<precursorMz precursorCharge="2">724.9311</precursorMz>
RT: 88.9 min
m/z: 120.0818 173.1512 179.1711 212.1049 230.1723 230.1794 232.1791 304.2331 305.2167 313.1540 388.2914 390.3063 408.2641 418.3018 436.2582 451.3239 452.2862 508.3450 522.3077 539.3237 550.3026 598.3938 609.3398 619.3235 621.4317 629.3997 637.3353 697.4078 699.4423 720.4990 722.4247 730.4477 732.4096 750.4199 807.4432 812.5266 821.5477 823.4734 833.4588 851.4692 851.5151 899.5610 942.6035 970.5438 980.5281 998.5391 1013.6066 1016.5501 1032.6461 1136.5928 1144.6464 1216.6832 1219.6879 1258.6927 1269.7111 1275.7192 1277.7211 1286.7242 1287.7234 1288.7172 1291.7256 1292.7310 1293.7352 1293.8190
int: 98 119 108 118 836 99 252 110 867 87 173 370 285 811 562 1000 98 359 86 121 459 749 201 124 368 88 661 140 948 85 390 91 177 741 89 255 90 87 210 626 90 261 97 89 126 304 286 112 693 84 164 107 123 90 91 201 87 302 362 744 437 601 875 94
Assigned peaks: immonium F (120.0818); whole tag (305.2167); a1 (408.2641); b1 (436.2582); y1 (451.3239); a2 (522.3077); b2 (550.3026); y2 (598.3938); a3 (609.3398); b3-18 (619.3235); b3 (637.3353); y3 (699.4423); a4 (722.4247); b4-18 (732.4096); b4 (750.4199); y4 (812.5266); a5 (823.4734); b5-18 (833.4588); b5 (851.4692); y5 (899.5610); a6 (970.5438); b6-18 (980.5281); b6 (998.5391); y6 (1013.6066)
Matches:
  [+304.2071]-MNSLTFK[+304.2071] - very high, 99%
Mods: a TMTpro tag on the N-terminus and a TMTpro tag on K7; Theoretical neutral mass: 1447.8354 Da; Mass error: +8.4 ppm; Matched intensity: 49%; Cleavages seen: 6 of 6; Protein's organism: Mus musculus

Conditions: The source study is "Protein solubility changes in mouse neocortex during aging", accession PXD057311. The sample is from Mus musculus. Conditions of this sample: run type: fraction series; material: neocortex; fraction: basic pH fraction 30. The protease used was trypsin. Instrument: Orbitrap Exploris 480 (fragmentation by HCD).